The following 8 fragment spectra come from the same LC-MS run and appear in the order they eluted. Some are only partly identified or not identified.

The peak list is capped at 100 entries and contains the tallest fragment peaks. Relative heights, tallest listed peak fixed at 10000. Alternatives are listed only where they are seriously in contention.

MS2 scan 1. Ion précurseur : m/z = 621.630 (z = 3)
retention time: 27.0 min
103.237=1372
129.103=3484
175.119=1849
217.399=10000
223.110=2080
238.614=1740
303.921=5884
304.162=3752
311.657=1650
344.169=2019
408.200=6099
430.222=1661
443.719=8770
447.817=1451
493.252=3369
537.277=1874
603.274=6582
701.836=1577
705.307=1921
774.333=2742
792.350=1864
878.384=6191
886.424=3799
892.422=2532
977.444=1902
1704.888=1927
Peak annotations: 175.119 y1; 304.162 y2; 603.274 y5; 878.384 y8; 977.444 y9; 344.169 b7++; 408.200 b9++; 886.424 b10; 443.719 b10++; 493.252 b11++; 774.333 y7-NH3
Plausible peptides:
* GHQGHVAAGAVSSTPSN(+0.98)ER (prob. 90%)
Bond coverage: 7 of 18
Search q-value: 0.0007
Observed mass: 1861.868 Da

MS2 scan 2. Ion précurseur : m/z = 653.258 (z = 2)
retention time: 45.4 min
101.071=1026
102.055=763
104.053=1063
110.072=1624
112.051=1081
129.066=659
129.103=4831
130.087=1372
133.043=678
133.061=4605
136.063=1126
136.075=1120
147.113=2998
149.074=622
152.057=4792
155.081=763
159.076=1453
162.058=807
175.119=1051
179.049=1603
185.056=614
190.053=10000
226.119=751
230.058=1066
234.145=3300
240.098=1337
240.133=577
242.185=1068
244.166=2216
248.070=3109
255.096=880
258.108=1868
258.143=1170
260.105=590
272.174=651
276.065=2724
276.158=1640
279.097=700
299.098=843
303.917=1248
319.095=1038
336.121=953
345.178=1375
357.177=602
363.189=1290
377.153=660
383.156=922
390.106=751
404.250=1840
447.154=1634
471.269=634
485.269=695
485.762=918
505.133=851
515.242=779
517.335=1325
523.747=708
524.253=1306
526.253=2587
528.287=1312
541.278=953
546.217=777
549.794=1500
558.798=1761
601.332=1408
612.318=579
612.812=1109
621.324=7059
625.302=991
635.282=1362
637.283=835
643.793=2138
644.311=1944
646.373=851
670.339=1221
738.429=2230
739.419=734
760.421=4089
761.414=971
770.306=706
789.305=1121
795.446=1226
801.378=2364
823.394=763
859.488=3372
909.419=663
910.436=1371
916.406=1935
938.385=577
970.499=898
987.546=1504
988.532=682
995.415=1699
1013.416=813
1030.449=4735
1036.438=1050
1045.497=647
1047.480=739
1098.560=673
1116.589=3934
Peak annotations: 147.113 y1; 234.145 y2; 363.189 y3; 526.253 y4; 801.378 y6; 916.406 y7; 1030.449 y8; 276.065 b2; 390.106 b3; 505.133 b4; 129.103 y1-H2O; 130.087 y1-NH3; 345.178 y3-H2O; 637.283 y5-NH3; 1013.416 y8-NH3; 248.070 a2; 101.071 immonium Q; 102.055 immonium E; 133.043 immonium C(cam); 136.075 immonium Y
Plausible peptides:
* N(+0.98)C(+57.02)NDFQYESK (prob. 99%)
Bond coverage: 7 of 9
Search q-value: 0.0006
Observed mass: 1304.501 Da

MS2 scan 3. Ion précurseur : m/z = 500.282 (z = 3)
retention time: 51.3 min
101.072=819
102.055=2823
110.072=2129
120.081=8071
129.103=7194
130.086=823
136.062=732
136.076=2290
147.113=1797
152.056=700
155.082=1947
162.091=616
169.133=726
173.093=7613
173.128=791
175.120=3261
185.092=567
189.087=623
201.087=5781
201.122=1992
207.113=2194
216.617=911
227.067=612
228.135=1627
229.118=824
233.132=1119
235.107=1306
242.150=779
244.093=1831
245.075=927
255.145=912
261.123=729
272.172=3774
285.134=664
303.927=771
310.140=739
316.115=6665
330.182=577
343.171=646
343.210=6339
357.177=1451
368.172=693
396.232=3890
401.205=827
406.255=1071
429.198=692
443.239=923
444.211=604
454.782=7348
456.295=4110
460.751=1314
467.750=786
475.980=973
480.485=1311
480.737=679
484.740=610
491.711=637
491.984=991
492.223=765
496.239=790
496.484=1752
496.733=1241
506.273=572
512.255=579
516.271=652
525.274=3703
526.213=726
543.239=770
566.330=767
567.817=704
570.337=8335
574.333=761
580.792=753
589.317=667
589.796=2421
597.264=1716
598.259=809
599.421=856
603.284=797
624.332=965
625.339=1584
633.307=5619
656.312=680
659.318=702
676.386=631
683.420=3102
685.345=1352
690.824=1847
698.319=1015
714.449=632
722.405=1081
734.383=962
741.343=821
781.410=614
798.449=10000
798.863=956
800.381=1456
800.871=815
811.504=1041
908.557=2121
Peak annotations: 599.421 y5; 714.449 y6; 811.504 y7; 406.255 y7++; 908.557 y8; 454.782 y8++; 676.386 y12++; 235.107 b2; 567.817 y10-NH3++; 330.182 b3-H2O; 207.113 a2; 101.072 immonium Q; 120.081 immonium F
Plausible peptides:
* FSLQDPPN(+0.98)KKPKV (prob. 70%)
* another sequence or form (prob. 30%)
Observed mass: 1497.824 Da

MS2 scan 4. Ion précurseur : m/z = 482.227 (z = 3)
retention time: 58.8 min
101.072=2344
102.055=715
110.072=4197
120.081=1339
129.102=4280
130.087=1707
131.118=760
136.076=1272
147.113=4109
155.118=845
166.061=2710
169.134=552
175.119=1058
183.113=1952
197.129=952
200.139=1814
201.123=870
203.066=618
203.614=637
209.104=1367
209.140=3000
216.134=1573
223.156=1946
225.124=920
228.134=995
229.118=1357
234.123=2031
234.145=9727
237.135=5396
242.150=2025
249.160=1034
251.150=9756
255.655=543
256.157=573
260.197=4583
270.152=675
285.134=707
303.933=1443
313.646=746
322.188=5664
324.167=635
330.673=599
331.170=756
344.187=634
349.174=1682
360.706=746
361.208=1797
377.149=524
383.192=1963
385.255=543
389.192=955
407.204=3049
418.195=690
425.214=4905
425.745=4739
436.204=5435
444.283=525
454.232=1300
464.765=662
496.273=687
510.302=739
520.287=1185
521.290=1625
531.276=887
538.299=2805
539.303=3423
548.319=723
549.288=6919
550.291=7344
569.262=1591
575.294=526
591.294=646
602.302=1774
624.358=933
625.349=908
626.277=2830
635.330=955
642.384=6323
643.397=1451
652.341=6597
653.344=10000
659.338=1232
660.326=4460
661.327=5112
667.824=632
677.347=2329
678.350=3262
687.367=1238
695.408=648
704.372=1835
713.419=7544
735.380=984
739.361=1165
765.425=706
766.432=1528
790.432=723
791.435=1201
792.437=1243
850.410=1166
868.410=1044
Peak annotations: 175.119 y1; 569.262 y4; 285.134 y4++; 626.277 y5; 313.646 y5++; 739.361 y6; 868.410 y7; 850.410 y7-H2O; 102.055 immonium E; 110.072 immonium H; 120.081 immonium F
Plausible peptides:
* TN(+0.98)GGFVELGPC(+57.02)HR (prob. 55%)
* another sequence or form (prob. 45%)
Observed mass: 1443.659 Da

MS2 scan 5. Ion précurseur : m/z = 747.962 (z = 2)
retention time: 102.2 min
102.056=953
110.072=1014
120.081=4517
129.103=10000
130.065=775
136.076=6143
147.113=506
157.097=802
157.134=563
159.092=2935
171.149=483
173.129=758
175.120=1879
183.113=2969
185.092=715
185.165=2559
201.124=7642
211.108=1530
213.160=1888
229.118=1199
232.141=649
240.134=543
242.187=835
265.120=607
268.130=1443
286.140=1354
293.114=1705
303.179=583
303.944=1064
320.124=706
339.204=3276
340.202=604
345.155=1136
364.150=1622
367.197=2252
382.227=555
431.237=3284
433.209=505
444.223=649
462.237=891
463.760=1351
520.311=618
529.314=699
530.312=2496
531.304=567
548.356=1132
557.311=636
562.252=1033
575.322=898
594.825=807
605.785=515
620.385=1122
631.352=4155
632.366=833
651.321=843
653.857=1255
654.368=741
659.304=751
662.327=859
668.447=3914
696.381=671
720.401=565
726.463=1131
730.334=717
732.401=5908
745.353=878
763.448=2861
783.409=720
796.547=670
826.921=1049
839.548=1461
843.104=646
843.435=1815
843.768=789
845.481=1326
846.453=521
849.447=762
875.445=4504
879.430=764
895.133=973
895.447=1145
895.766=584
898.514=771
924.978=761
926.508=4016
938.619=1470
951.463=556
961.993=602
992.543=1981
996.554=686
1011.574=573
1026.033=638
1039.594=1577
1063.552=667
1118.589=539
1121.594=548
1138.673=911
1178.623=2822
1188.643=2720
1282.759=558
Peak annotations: 175.120 y1; 232.141 y2; 668.447 y6; 839.548 y7; 938.619 y8; 1282.759 y11; 213.160 b2; 557.311 b5; 185.165 a2; 529.314 a5; 159.092 immonium W
Plausible peptides:
* LVTGWVK(+43.01)PIIIGR (prob. 40%)
* another sequence or form (prob. 60%)
Observed mass: 1493.909 Da

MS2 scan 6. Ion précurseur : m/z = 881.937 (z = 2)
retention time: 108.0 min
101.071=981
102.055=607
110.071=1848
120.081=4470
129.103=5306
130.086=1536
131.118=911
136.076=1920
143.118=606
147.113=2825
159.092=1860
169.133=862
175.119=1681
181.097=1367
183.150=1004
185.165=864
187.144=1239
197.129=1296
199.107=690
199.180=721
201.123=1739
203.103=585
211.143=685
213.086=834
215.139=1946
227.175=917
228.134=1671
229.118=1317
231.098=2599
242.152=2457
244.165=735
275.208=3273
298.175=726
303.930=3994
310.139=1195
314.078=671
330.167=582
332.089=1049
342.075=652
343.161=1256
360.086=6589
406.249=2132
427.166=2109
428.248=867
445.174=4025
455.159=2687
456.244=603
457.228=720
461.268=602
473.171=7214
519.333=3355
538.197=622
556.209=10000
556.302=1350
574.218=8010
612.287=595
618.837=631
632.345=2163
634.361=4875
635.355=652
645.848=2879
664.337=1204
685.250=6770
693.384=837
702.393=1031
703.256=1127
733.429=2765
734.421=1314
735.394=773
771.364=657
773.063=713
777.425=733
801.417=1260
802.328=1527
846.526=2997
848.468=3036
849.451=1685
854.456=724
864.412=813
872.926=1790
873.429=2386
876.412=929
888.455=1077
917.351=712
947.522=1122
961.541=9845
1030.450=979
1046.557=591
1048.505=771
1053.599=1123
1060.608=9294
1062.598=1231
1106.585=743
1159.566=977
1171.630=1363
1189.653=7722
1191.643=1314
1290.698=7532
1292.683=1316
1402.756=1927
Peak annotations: 147.113 y1; 275.208 y2; 406.249 y3; 519.333 y4; 634.361 y5; 733.429 y6; 961.541 y8; 1060.608 y9; 1189.653 y10; 1290.698 y11; 645.848 y11++; 702.393 y12++; 360.086 b3; 473.171 b4; 574.218 b5; 703.256 b6; 802.328 b7; 917.351 b8; 1030.450 b9; 129.103 y1-H2O; 130.086 y1-NH3; 1171.630 y10-H2O; 693.384 y12-H2O++; 342.075 b3-H2O; 455.159 b4-H2O; 556.209 b5-H2O; 685.250 b6-H2O; 332.089 a3; 445.174 a4; 872.926 parent-H2O++; 873.429 parent-NH3++; 187.144 internal-TL-CO; 197.129 internal-TL-H2O; 201.123 internal-EV-CO; 203.103 internal-TE-CO; 213.086 internal-TE-H2O; 215.139 internal-TL; 229.118 internal-EV; 231.098 internal-TE; 330.167 internal-DTL; 457.228 internal-EVDL; 102.055 immonium E
Plausible peptides:
* C(+39.99)DTLTEVDLVDLMKK (prob. 70%)
* another sequence or form (prob. 30%)
Observed mass: 1761.859 Da

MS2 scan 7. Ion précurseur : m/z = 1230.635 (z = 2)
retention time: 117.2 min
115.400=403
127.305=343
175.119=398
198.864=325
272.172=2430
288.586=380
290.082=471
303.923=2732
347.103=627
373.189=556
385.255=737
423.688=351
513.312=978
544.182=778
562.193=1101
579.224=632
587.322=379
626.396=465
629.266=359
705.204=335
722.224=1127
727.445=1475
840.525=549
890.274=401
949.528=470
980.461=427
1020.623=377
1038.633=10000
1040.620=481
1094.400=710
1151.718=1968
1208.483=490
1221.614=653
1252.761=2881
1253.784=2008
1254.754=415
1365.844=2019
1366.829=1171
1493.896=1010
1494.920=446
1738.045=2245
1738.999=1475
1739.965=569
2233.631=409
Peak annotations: 175.119 y1; 272.172 y2; 385.255 y3; 513.312 y4; 626.396 y5; 727.445 y6; 840.525 y7; 1038.633 y9; 1151.718 y10; 1252.761 y11; 1365.844 y12; 1493.896 y13; 1738.045 y15; 949.528 y16++; 290.082 b2; 347.103 b3; 562.193 b5; 722.224 b6; 1094.400 b9; 1020.623 y9-H2O; 544.182 b5-H2O; 705.204 b6-NH3; 1221.614 parent-NH3++; 373.189 internal-PFQ; 587.322 internal-PFQLT
Plausible peptides:
* C(+57.02)EGSQC(+57.02)PFQLTLPTLTIQLPR with an M+1 precursor (prob. 99%)
Bond coverage: 16 of 20
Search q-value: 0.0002
Observed mass: 2459.255 Da (M+1 peak)

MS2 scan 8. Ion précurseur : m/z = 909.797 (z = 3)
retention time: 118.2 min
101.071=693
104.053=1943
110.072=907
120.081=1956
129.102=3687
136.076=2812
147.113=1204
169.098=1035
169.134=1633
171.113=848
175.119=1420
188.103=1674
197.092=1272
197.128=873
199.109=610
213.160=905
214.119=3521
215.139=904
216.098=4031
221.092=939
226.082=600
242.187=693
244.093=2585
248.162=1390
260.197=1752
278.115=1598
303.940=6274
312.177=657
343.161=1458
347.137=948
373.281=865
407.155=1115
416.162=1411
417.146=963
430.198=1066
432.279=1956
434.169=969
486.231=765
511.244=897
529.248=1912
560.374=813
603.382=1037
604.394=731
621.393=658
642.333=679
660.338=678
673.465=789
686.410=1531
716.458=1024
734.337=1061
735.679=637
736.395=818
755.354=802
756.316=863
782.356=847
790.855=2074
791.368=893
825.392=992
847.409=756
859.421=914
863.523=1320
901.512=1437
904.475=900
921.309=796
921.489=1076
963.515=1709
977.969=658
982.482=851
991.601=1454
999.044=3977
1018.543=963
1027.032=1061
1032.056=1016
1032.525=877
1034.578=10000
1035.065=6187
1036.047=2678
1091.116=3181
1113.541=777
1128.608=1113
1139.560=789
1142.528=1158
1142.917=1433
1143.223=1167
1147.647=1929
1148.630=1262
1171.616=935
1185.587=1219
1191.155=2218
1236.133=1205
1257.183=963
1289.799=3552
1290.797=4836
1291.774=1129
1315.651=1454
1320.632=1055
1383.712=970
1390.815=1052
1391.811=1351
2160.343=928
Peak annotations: 147.113 y1; 248.162 y2; 432.279 y4; 603.382 y5; 716.458 y6; 863.523 y7; 1035.065 y17++; 214.119 b2; 343.161 b3; 430.198 b4; 790.855 b13++; 847.409 b14++; 129.102 y1-H2O; 197.092 b2-NH3; 756.316 b7-NH3; 782.356 b13-NH3++; 1139.560 b19-H2O++; 101.071 immonium Q; 110.072 immonium H; 120.081 immonium F
Plausible peptides:
* VNESTQNWHQLENIGNFIK(+43.01)AITK (prob. 80%)
* another sequence or form (prob. 20%)
Observed mass: 2726.369 Da

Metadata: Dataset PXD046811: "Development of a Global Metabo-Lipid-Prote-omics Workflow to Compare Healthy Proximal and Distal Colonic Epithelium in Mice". Biological source: Mus musculus. Digestion was done with trypsin. These are HCD spectra acquired on Q Exactive HF-X.